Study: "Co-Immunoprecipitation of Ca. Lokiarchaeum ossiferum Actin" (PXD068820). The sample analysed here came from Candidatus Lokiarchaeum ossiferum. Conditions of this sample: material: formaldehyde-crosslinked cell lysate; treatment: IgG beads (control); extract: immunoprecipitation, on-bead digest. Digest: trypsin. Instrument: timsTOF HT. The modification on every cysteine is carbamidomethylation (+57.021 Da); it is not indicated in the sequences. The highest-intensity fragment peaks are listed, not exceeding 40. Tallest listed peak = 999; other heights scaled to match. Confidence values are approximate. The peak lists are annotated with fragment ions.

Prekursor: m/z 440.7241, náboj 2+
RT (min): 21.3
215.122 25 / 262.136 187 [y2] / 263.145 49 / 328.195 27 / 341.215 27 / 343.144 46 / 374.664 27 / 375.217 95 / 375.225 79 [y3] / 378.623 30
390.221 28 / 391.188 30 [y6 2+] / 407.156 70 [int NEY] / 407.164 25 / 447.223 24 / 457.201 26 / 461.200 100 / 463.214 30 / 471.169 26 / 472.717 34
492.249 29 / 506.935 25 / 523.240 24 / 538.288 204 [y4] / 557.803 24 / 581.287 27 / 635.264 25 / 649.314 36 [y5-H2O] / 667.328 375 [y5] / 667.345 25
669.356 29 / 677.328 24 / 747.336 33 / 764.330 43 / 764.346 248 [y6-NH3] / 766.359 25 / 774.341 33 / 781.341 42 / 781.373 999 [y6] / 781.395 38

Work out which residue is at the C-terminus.
K = lysine.

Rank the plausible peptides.
VNEYLDK, 99%

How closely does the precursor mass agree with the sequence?
The error is -0.2 ppm relative to the theoretical m/z of 440.7242.

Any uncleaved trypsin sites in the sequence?
None were missed.

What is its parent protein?
Uncharacterized protein (NEF87_001187, A0ABY6HR78), residues 46 to 52.